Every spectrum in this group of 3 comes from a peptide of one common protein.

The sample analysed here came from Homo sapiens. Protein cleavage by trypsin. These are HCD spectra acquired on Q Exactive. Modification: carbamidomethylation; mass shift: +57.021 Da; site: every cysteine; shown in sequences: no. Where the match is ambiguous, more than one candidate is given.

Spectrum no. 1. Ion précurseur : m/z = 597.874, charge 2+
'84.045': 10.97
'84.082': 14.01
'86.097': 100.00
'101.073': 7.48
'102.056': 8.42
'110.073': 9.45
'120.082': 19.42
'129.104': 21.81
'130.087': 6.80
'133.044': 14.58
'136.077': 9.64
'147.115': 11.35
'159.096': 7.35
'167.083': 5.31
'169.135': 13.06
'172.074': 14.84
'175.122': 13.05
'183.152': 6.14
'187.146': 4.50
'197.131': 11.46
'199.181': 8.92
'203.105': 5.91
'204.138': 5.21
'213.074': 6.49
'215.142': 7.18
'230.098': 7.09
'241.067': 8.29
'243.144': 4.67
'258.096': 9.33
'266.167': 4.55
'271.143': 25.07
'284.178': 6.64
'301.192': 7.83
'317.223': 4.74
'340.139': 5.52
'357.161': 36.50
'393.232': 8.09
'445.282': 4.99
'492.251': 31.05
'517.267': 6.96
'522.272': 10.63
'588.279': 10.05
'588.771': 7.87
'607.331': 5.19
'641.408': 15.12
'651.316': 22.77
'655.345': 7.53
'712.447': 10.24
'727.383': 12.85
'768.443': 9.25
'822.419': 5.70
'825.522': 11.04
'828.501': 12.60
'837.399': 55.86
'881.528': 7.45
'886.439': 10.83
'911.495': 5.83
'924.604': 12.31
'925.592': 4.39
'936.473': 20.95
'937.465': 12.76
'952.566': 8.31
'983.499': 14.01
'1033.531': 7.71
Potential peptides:
- NGVVLAPVQLGK - 0.99
Assigned peaks:
84.045  imm Q-NH3
84.082  imm K-NH3
86.097  imm L/I
101.073  imm Q
129.104  y1-H2O
130.087  y1-NH3
147.115  y1
172.074  b2
204.138  y2
243.144  a3
271.143  b3
317.223  y3
445.282  y4
641.408  y6
712.447  y7
825.522  y8
924.604  y9

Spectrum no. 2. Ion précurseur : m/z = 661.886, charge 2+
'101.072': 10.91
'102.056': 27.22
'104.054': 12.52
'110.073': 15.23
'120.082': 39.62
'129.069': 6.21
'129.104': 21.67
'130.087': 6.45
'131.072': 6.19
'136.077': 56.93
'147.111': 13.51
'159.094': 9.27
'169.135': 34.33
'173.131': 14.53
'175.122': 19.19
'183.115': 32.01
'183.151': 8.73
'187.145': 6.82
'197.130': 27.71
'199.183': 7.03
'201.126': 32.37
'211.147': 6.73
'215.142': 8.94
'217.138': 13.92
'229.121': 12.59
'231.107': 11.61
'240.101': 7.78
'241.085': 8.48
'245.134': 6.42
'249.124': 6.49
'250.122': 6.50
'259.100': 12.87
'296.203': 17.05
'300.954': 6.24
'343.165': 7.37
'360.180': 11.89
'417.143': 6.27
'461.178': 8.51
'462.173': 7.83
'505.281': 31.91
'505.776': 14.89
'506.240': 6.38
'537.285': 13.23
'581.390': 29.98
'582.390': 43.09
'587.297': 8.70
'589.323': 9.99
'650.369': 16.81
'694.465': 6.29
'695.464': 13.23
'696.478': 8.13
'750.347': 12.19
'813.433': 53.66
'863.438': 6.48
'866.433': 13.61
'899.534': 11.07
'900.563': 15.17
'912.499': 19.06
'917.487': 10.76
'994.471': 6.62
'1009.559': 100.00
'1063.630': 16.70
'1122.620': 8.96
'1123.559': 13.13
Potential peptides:
- VTLPVYLNFTR - 0.99
Assigned peaks:
120.082  imm F
136.077  imm Y
169.135  internal-PV-CO
173.131  a2
175.122  y1
183.115  b2-H2O
183.151  internal-LP-CO
187.145  internal-TL-CO
197.130  internal-PV
201.126  b2
211.147  internal-LP
215.142  internal-TL
249.124  internal-FT
296.203  b3-H2O
505.281  y8++
537.285  y4
650.369  y5
813.433  y6
912.499  y7
1009.559  y8

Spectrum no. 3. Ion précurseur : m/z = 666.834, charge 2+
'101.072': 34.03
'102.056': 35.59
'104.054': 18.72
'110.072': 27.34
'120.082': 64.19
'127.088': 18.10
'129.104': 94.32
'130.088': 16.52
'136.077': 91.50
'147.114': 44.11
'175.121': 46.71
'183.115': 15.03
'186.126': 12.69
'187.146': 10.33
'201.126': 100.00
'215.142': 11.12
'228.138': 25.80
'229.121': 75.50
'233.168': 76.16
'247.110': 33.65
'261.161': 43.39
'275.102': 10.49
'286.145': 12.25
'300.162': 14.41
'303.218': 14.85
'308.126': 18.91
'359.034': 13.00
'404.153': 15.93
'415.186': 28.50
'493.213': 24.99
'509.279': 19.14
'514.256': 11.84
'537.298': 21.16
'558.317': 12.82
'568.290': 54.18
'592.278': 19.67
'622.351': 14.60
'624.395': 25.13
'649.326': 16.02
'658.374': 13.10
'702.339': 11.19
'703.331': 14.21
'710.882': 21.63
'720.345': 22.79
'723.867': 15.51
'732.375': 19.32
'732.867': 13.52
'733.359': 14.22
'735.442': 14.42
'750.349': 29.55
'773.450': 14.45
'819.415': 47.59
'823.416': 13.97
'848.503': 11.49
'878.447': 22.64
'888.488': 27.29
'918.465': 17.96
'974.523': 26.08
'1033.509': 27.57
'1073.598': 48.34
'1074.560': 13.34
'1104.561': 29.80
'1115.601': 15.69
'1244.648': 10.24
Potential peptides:
- DLADVVQVCEGK - 0.99
Assigned peaks:
101.072  imm Q
102.056  imm E
129.104  y1-H2O
130.088  y1-NH3
147.114  y1
186.126  y2-H2O
201.126  a2
229.121  b2
286.145  internal-ADV
300.162  b3
415.186  b4
493.213  y4
514.256  b5
592.278  y5
702.339  y6-H2O
720.345  y6
819.415  y7
823.416  b8-NH3
1033.509  y9
1104.561  y10

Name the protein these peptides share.
Cytoplasmic dynein 1 heavy chain 1 (DYNC1H1, Q14204).